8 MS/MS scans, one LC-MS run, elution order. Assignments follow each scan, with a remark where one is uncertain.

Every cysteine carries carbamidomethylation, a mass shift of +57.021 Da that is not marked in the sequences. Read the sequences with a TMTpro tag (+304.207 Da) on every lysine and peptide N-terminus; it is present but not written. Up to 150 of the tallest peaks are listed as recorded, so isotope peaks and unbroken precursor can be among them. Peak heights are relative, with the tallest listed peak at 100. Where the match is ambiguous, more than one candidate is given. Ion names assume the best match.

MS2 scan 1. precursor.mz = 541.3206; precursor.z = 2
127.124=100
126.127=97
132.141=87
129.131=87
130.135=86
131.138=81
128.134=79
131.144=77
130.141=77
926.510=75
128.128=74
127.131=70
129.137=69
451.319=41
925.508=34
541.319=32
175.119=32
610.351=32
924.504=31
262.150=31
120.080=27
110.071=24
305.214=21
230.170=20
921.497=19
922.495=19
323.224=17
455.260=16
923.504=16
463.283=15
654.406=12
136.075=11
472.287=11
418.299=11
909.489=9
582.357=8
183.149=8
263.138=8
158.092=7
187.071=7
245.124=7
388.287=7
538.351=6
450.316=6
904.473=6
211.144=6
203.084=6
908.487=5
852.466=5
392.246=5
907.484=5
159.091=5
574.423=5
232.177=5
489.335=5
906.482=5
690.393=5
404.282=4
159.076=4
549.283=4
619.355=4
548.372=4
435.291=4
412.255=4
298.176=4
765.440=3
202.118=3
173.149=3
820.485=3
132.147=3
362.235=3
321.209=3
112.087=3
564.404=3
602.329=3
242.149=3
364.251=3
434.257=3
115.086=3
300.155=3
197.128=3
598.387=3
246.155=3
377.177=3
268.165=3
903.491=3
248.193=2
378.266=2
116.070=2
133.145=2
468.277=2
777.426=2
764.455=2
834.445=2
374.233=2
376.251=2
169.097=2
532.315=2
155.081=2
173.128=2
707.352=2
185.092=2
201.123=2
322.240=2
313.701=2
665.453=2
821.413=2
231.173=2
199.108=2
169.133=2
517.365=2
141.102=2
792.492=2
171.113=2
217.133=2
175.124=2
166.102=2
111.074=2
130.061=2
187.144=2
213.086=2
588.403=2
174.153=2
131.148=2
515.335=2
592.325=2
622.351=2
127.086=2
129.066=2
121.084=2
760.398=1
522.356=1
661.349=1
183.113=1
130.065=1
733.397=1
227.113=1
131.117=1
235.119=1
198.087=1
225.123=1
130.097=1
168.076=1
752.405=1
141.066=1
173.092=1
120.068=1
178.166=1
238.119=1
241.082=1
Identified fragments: imm. R-NH3 112.087 | imm. F 120.080 | imm. F M+1 121.084 | tag reporter 126.127 | tag reporter 127.124 | tag reporter 127.131 | tag reporter 128.128 | tag reporter 128.134 | tag reporter 129.131 | tag reporter 129.137 | tag reporter 130.135 | tag reporter 130.141 | tag reporter 131.138 | tag reporter 131.144 | tag reporter 131.148 | tag reporter 132.141 | tag reporter 132.147 | tag reporter 133.145 | y(1)-NH3 158.092 | y(1) 175.119 | y(2)-NH3 245.124 | y(2) 262.150 | int PLS 298.176 | intact tag 305.214 | a(1) 364.251 | b(1) 392.246 | a(2) 435.291 | y(4)-NH3 455.260 | b(2) 463.283 | y(4) 472.287 | p-H2O²⁺ 532.315 | p²⁺ 541.319 | a(3) 582.357 | y(5)-NH3 602.329 | b(3) 610.351 | y(5) 619.355 | y(6) 690.393 | a(5) 792.492 | b(5) 820.485
Candidate: SAFPLSR, good, 95%
Calculated mass: 1080.6252 Da; Mass error: +1.3 ppm; Share of listed intensity explained: 68%; Bonds covered: 5 of 6; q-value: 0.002; Species: Mus musculus; Precursor neutral mass: 1080.627 Da; Order taken from the database: P4-L5

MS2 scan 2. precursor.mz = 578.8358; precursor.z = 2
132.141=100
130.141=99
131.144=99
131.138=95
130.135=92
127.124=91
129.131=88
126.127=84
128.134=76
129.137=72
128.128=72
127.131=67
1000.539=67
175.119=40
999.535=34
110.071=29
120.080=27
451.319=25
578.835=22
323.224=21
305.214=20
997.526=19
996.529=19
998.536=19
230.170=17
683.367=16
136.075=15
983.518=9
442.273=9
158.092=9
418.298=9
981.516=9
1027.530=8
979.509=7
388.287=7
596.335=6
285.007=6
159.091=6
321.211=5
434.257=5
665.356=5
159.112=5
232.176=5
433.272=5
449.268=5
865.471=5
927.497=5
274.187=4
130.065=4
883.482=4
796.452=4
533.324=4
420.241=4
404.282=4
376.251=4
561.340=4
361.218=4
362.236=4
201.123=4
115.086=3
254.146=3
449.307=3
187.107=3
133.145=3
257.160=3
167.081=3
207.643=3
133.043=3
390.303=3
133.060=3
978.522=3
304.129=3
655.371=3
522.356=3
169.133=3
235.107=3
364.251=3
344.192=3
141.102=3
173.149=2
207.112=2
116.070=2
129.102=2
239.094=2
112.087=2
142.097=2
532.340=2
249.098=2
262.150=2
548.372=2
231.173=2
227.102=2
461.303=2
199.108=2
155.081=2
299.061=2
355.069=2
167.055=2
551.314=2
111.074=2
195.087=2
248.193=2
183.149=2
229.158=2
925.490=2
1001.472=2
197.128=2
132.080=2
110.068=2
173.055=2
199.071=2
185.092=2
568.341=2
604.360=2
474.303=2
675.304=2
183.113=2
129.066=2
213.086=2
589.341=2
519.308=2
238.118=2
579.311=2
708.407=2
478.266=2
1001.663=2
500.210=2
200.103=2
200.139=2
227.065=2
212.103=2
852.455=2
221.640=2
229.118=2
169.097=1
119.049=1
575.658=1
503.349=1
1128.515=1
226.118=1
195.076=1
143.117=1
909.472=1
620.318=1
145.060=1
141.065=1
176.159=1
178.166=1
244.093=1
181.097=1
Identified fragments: imm. R-NH3 112.087 | imm. F 120.080 | tag reporter 126.127 | tag reporter 127.124 | tag reporter 127.131 | tag reporter 128.128 | tag reporter 128.134 | tag reporter 129.131 | tag reporter 129.137 | tag reporter 130.135 | tag reporter 130.141 | tag reporter 131.138 | tag reporter 131.144 | tag reporter 132.141 | tag reporter 133.145 | y(1)-NH3 158.092 | y(1) 175.119 | y(2)-NH3 257.160 | y(2) 274.187 | intact tag 305.214 | y(3)-NH3 344.192 | y(3) 361.218 | b(1) 362.236 | b(2) 449.268 | y(4) 474.303 | y(5) 561.340 | a(3) 568.341 | p²⁺ 578.835 | b(3) 596.335 | a(4) 655.371 | b(4)-H2O 665.356 | b(4) 683.367 | y(6) 708.407 | b(5) 796.452 | b(6)-H2O 865.471 | b(6) 883.482
Candidate: GSFSLSVR, firm, 99%
Calculated mass: 1155.6573 Da; Mass error: -0.2 ppm; Share of listed intensity explained: 69%; Bonds covered: 7 of 7; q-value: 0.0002; Precursor neutral mass: 1155.657 Da; Order taken from the database: none

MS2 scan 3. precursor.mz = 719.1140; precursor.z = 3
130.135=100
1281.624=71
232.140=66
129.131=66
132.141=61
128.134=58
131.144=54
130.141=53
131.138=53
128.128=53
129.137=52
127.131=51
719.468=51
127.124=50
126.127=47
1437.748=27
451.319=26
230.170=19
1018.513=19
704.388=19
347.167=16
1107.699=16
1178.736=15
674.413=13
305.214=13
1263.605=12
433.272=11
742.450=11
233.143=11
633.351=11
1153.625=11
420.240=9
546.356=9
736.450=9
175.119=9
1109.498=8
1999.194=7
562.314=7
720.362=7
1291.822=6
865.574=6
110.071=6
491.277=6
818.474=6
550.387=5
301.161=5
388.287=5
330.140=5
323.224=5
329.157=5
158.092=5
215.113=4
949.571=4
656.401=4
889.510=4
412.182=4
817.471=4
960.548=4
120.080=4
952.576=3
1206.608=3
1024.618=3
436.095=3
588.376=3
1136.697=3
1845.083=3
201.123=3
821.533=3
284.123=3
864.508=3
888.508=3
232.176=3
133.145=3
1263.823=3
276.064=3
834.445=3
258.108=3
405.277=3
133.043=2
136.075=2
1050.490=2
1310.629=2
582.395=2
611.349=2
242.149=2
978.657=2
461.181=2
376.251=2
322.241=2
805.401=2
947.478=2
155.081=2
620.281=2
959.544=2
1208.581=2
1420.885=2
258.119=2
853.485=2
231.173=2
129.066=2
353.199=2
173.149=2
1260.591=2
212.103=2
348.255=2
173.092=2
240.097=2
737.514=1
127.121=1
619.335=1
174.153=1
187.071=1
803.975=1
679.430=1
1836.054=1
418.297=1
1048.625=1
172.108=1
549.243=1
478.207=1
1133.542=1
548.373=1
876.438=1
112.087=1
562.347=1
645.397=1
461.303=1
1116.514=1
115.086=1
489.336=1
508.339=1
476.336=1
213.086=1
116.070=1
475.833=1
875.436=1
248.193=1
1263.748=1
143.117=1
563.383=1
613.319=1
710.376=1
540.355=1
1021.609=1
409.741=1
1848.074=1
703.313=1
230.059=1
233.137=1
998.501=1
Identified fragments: tag reporter 126.127 | tag reporter 127.121 | tag reporter 127.124 | tag reporter 127.131 | tag reporter 128.128 | tag reporter 128.134 | tag reporter 129.131 | tag reporter 129.137 | tag reporter 130.135 | tag reporter 130.141 | tag reporter 131.138 | tag reporter 131.144 | tag reporter 132.141 | tag reporter 133.145 | intact tag 305.214 | y(1) 451.319 | y(2) 550.387 | y(3) 679.430 | y(4) 736.450 | b(1) 737.514 | y(5) 864.508 | b(2) 865.574 | b(3) 978.657 | y(7) 1048.625 | b(4) 1107.699 | b(5) 1178.736 | a(6) 1263.823 | b(6) 1291.822
Candidate: KQIEALQGEVK, good, 90%
Calculated mass: 2154.3194 Da; Mass error: +0.4 ppm; Share of listed intensity explained: 56%; Bonds covered: 10 of 10; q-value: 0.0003; Species: Mus musculus; Precursor neutral mass: 2154.320 Da; Order taken from the database: none

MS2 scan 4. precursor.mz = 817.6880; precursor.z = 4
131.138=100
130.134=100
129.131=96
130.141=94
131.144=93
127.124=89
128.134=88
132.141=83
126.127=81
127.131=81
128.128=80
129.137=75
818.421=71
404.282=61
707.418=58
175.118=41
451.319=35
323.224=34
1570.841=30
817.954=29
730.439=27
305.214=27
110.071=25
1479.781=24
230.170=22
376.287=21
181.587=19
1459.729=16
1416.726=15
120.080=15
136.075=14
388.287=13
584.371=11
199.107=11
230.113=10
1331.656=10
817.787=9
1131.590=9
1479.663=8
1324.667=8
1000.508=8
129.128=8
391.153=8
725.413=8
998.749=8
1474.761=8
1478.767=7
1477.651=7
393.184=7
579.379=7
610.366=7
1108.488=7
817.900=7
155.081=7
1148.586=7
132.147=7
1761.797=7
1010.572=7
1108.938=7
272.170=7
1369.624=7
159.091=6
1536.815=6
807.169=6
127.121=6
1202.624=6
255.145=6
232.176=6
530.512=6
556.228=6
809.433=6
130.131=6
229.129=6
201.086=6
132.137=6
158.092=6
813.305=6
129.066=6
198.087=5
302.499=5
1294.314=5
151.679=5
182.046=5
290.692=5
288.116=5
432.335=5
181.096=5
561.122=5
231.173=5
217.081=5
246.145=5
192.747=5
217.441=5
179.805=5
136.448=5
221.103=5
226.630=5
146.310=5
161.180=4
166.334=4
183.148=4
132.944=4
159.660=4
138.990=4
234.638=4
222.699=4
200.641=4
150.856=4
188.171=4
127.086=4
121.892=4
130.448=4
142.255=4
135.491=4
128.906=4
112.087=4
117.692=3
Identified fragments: imm. H 110.071 | imm. R-NH3 112.087 | tag reporter 126.127 | tag reporter 127.121 | tag reporter 127.124 | tag reporter 127.131 | tag reporter 128.128 | tag reporter 128.134 | tag reporter 129.128 | tag reporter 129.131 | tag reporter 129.137 | tag reporter 130.131 | tag reporter 130.134 | tag reporter 130.141 | tag reporter 131.138 | tag reporter 131.144 | tag reporter 132.137 | tag reporter 132.141 | tag reporter 132.147 | y(1)-NH3 158.092 | y(1) 175.118 | int ASA 230.113 | y(2)-NH3 255.145 | y(2) 272.170 | int EAS 288.116 | intact tag 305.214 | a(1) 376.287 | b(1) 404.282 | b(3)-H2O 584.371 | y(6) 610.366 | y(7) 707.418 | b(4) 730.439 | y(19)²⁺ 1000.508 | y(11) 1131.590 | y(12) 1202.624 | y(26)-H2O²⁺ 1324.667 | y(13) 1331.656 | y(14) 1459.729
Candidate: VPTQPTSGPVPTTQIQEASAEHPPAVAPR, good, 90%
Calculated mass: 3266.7220 Da; Mass error: +0.3 ppm; Share of listed intensity explained: 68%; Bonds covered: 11 of 28; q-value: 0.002; Species: Mus musculus; Precursor neutral mass: 3266.723 Da; Order taken from the database: P2-Q4, P5-V10, P11-I15, S19-H22, P24-A27

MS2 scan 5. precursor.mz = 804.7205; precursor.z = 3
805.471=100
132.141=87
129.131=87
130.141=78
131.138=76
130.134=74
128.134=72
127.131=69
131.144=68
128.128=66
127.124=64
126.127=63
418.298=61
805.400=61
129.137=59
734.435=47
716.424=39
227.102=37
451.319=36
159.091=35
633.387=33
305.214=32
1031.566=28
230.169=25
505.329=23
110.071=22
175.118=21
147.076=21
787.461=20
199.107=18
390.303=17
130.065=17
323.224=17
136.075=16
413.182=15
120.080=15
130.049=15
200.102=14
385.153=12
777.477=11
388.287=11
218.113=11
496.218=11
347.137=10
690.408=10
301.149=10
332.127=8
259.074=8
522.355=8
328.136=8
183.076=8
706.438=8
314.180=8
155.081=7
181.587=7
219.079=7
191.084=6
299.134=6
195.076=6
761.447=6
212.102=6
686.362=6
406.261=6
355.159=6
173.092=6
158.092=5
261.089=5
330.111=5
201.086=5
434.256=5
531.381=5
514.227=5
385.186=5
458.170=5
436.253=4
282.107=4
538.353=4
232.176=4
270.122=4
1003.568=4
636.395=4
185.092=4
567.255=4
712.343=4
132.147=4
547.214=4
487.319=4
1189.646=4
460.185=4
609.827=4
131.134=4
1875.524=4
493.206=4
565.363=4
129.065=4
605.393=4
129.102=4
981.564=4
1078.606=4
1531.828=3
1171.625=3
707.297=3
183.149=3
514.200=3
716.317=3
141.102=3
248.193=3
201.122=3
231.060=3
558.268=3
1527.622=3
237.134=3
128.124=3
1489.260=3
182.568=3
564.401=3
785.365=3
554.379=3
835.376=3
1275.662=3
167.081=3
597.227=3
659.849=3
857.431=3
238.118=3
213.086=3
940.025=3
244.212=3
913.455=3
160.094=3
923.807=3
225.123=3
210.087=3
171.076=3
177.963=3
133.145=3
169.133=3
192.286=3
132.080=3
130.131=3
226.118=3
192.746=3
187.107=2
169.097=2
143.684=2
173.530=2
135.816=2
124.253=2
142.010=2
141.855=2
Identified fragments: tag reporter 126.127 | tag reporter 127.124 | tag reporter 127.131 | tag reporter 128.124 | tag reporter 128.128 | tag reporter 128.134 | y(1)-H2O 129.065 | tag reporter 129.131 | tag reporter 129.137 | tag reporter 130.131 | tag reporter 130.134 | tag reporter 130.141 | tag reporter 131.134 | tag reporter 131.138 | tag reporter 131.144 | tag reporter 132.141 | tag reporter 132.147 | tag reporter 133.145 | y(1) 147.076 | imm. W 159.091 | imm. W M+1 160.094 | y(2)-H2O 200.102 | y(2)-NH3 201.086 | y(2) 218.113 | y(3)-CH4SO 301.149 | intact tag 305.214 | int AME 332.127 | y(3)-H2O 347.137 | a(1) 390.303 | int PEW 413.182 | b(1) 418.298 | int QAME 460.185 | b(2)-H2O 487.319 | y(4) 493.206 | b(2) 505.329 | int PEWT 514.227 | y(5)-NH3 547.214 | a(3) 605.393 | b(3) 633.387 | a(4) 706.438 | b(4)-H2O 716.424 | b(4) 734.435 | b(5)-H2O 787.461 | a(7) 1003.568 | b(7) 1031.566
Candidate: ISQTAPEWTAQAMEAQM[Oxidation]AQ, tentative, 50%; or ISQTAPEWTAQAM[Oxidation]EAQMAQ, speculative, 35%
Too few site-determining ions to place the modification firmly.
Species: Mus musculus; Precursor neutral mass: 2411.140 Da

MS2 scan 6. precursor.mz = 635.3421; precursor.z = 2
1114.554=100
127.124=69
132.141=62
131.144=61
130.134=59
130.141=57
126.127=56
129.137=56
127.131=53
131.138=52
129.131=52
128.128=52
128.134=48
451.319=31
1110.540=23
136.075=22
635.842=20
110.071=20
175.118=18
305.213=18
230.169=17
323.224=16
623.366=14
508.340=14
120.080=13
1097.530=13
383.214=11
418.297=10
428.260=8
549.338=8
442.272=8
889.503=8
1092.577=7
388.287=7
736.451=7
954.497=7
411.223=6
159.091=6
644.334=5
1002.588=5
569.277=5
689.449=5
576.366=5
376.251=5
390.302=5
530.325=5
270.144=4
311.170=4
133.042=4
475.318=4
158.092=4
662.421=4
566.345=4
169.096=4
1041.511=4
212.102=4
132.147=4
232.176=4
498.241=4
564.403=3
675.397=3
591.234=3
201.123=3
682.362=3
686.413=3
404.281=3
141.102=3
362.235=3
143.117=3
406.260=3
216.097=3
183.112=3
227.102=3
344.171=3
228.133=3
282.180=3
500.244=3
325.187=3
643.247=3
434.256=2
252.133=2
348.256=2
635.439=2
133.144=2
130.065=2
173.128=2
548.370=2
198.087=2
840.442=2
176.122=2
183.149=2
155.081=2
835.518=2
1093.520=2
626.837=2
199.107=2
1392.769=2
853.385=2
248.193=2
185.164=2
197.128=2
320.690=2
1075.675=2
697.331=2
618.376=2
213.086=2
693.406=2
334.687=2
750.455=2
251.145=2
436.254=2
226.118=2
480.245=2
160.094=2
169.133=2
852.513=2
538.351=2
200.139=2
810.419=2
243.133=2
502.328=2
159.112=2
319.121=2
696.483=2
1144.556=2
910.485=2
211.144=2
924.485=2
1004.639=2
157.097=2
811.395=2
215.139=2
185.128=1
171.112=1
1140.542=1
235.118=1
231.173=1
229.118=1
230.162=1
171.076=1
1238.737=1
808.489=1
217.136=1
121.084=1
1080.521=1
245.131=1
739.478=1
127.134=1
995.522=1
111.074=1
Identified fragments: tag reporter 126.127 | tag reporter 127.124 | tag reporter 127.131 | tag reporter 127.134 | tag reporter 128.128 | tag reporter 128.134 | tag reporter 129.131 | tag reporter 129.137 | tag reporter 130.134 | tag reporter 130.141 | tag reporter 131.138 | tag reporter 131.144 | tag reporter 132.141 | tag reporter 132.147 | imm. C(cam) 133.042 | tag reporter 133.144 | y(1)-NH3 158.092 | imm. W 159.091 | imm. W M+1 160.094 | y(1) 175.118 | y(1) M+1 176.122 | intact tag 305.213 | y(2)-NH3 344.171 | a(1) 390.302 | b(1) 418.297 | b(2) 549.338 | y(4)-NH3 591.234 | p-NH3²⁺ 626.837 | b(3) 662.421
Candidate: LMLSCWR, fair, 65%
Precursor neutral mass: 1268.670 Da

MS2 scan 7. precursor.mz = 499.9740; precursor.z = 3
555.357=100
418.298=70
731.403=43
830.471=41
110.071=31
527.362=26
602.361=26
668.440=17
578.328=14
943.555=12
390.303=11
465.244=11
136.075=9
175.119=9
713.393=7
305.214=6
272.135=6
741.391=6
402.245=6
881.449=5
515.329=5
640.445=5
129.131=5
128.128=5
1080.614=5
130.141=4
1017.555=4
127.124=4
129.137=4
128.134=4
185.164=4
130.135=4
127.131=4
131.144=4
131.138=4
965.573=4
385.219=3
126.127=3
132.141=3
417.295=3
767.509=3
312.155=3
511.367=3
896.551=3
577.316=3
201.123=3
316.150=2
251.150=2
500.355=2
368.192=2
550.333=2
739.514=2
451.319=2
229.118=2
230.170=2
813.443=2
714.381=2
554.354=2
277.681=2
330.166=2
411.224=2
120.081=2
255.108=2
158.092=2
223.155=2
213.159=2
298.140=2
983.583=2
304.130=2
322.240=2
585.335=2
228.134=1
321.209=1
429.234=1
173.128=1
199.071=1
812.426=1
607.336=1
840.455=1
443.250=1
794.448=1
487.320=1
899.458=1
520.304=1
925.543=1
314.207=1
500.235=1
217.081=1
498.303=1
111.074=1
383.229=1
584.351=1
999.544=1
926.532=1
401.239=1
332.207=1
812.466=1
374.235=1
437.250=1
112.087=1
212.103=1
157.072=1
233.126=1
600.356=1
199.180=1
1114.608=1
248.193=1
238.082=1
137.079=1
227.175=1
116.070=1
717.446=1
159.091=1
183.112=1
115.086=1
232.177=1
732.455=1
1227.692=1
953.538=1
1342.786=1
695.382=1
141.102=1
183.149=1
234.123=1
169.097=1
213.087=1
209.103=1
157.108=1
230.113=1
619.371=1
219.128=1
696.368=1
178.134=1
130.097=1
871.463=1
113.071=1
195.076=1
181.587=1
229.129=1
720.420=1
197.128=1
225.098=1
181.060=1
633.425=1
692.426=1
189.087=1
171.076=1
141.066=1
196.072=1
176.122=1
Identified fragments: imm. H 110.071 | imm. H M+1 111.074 | imm. R-NH3 112.087 | tag reporter 126.127 | tag reporter 127.124 | tag reporter 127.131 | tag reporter 128.128 | tag reporter 128.134 | tag reporter 129.131 | tag reporter 129.137 | tag reporter 130.135 | tag reporter 130.141 | tag reporter 131.138 | tag reporter 131.144 | tag reporter 132.141 | y(1)-H2O 157.108 | y(1)-NH3 158.092 | int SL-CO 173.128 | y(1) 175.119 | y(1) M+1 176.122 | int SL-H2O 183.112 | int LV-CO 185.164 | int ES-CO 189.087 | int ES-H2O 199.071 | int LL-CO 199.180 | int SL 201.123 | int LV 213.159 | int ES 217.081 | int HL-CO 223.155 | int LL 227.175 | int LN 228.134 | int VE 229.118 | int HL 251.150 | y(2)-NH3 272.135 | int VES-H2O 298.140 | intact tag 305.214 | int ESL-H2O 312.155 | int SLL 314.207 | int VES 316.150 | int ESL 330.166 | y(3)-NH3 385.219 | a(1) 390.303 | y(3) 402.245 | b(1) 418.298 | int LVES 429.234 | int ESLL 443.250 | y(4)-NH3 498.303 | y(4) 515.329 | a(2) 527.362 | b(2) 555.357 | y(5)-H2O 584.351 | y(5)-NH3 585.335 | y(5) 602.361 | a(3) 640.445 | b(3) 668.440 | y(6)-H2O 713.393 | y(6)-NH3 714.381 | y(6) 731.403 | a(4) 739.514 | b(4) 767.509 | y(7)-H2O 812.466 | y(7)-NH3 813.443 | y(7) 830.471 | b(5) 896.551 | y(8)-H2O 925.543 | y(8)-NH3 926.532 | y(8) 943.555 | b(6)-H2O 965.573 | b(6) 983.583 | y(9) 1080.614
Candidate: LHLVESLLNR, firm, 99%
Calculated mass: 1496.9000 Da; Mass error: +0.1 ppm; Share of listed intensity explained: 83%; Bonds covered: 8 of 9; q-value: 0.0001; Species: Mus musculus; Precursor neutral mass: 1496.900 Da; Order taken from the database: L8-N9

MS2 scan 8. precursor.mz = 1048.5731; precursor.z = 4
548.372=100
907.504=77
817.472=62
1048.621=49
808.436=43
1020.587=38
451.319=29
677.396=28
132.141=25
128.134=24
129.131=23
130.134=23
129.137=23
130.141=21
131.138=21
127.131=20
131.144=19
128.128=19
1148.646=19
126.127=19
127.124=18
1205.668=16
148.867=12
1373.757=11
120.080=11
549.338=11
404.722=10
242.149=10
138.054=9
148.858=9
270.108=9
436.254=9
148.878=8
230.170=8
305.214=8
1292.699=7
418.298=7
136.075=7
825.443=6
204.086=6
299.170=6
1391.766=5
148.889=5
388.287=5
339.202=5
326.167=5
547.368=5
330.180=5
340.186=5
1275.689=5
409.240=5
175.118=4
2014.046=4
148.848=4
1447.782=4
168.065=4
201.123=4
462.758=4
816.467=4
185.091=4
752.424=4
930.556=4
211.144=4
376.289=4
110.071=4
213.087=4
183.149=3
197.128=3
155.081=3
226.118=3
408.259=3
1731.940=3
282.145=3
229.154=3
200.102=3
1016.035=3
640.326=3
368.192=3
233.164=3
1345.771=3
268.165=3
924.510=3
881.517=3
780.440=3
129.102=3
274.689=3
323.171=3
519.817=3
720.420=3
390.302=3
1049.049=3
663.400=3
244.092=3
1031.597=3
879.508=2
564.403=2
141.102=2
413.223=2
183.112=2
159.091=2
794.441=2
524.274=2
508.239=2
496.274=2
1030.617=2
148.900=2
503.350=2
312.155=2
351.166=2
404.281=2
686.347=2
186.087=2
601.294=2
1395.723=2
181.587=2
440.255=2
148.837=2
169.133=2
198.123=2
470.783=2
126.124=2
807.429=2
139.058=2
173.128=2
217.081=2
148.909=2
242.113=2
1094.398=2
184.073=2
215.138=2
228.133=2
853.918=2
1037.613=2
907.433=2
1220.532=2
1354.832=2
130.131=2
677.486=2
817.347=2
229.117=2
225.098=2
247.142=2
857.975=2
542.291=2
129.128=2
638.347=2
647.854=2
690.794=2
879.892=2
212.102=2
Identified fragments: imm. F 120.080 | tag reporter 126.124 | tag reporter 126.127 | tag reporter 127.124 | tag reporter 127.131 | tag reporter 128.128 | tag reporter 128.134 | tag reporter 129.128 | tag reporter 129.131 | tag reporter 129.137 | tag reporter 130.131 | tag reporter 130.134 | tag reporter 130.141 | tag reporter 131.138 | tag reporter 131.144 | tag reporter 132.141 | int GP 155.081 | int TV-CO 173.128 | int TV-H2O 183.112 | int PL-CO 183.149 | int DP-CO 185.091 | int QG 186.087 | int AQ 200.102 | int TV 201.123 | int PL 211.144 | int DP 213.087 | int SE 217.081 | int QV 228.133 | int EV 229.117 | int LQ 242.149 | int VF 247.142 | int GPL 268.165 | int PGD 270.108 | y(2)²⁺ 274.689 | int LQG 299.170 | intact tag 305.214 | int PLE 340.186 | a(1) 408.259 | y(5)²⁺ 409.240 | b(1) 436.254 | y(1) 451.319 | y(2) 548.372 | b(2) 549.338 | int PLEVAQ 638.347 | y(3) 663.400 | b(3) 677.396 | y(4) 720.420 | a(4) 780.440 | b(4) 808.436 | y(5) 817.472 | a(5) 879.508 | b(5) 907.504 | y(6) 930.556 | b(6) 1020.587 | b(7) 1148.646 | b(8) 1205.668 | b(9) 1292.699 | b(10)-H2O 1373.757 | b(10) 1391.766 | b(14)-H2O 1731.940
Candidate: MLQMVLQGSVGTTVNQGPLEVAQVFLSEIPGDPK, good, 90%
Calculated mass: 4190.2616 Da; Mass error: +0.4 ppm; Share of listed intensity explained: 71%; Bonds covered: 16 of 33; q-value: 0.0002; Species: Mus musculus; Precursor neutral mass: 4190.263 Da; Order taken from the database: G11-E28

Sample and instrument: The biological source of the sample is Mus musculus. The study asks whether the phosphatases Phlpp1 and Phlpp2 regulate endochondral ossification and how their loss changes chondrocyte signaling. Chondrocytes from wild type, Phlpp1-/-, Phlpp2-/- and Phlpp1/2 double knockout mice were profiled by TMTpro-multiplexed total and phospho-proteomics, alongside transcriptomics. Recorded for this sample: material: chondrocytes; extract: total protein (unenriched); fraction: 10. Proteins were digested with trypsin. For these measurements the instrument was Orbitrap Fusion Lumos.